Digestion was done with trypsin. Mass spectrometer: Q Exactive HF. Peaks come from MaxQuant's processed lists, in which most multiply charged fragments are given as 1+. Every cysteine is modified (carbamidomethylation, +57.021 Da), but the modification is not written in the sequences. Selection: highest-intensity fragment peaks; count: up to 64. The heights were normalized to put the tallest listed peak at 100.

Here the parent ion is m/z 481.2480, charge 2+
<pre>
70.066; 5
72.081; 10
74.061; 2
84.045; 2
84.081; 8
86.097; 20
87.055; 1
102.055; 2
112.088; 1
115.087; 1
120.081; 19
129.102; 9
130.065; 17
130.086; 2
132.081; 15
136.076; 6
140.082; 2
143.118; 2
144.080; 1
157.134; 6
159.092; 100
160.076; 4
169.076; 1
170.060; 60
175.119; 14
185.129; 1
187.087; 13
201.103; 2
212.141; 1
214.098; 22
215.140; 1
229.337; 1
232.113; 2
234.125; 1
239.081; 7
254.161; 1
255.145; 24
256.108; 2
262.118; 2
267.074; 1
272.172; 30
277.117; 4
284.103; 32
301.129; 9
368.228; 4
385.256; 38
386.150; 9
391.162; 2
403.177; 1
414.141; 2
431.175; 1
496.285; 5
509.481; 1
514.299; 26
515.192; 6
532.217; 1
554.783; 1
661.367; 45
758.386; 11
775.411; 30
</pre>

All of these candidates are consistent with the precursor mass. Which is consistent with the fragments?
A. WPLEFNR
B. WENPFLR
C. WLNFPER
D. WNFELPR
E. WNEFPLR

D fits best.

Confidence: almost certain, 99%
Fragment assignments: immonium P (70.066), immonium E-H2O (84.045), immonium L/I (86.097), immonium N (87.055), immonium E (102.055), immonium R-NH3 (112.088), immonium F (120.081), immonium W (159.092), y1 (175.119), int(NF-CO) (234.125), y2-H2O (254.161), y2-NH3 (255.145), int(NF) (262.118), y2 (272.172), int(FE) (277.117), b2-NH3 (284.103), b2 (301.129), y3-NH3 (368.228), y3 (385.256), int(NFE) (391.162), b3-NH3 (431.175), y4-H2O (496.285), y4 (514.299), y5 (661.367), y6-NH3 (758.386), y6 (775.411)